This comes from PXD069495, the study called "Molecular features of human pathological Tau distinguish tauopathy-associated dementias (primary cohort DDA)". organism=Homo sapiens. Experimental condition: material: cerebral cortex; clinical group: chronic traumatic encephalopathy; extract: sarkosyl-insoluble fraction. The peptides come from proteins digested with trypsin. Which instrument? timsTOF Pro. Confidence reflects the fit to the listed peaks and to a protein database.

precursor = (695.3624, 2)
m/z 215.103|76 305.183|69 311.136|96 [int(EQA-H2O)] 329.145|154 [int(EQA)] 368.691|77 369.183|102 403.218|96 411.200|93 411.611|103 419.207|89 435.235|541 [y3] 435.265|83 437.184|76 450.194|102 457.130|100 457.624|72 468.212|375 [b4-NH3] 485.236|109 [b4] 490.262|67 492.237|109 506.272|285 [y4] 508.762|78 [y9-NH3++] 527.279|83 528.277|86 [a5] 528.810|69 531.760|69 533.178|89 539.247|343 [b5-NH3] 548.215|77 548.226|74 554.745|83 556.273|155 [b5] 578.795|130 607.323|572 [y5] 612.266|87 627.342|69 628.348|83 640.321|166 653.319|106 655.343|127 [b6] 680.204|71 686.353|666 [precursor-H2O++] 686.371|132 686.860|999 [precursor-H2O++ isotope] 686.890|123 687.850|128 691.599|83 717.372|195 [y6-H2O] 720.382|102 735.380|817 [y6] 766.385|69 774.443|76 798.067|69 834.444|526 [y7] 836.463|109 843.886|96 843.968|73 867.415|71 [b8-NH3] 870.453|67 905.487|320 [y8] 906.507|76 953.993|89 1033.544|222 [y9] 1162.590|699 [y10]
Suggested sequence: QVEQAVQTAPYR
Estimated probability: 99%
Also possible: n/a
Elemental formula: C60H96N18O20 | Explained intensity: 66% | Order taken from the database: Q1-V2, P10-R12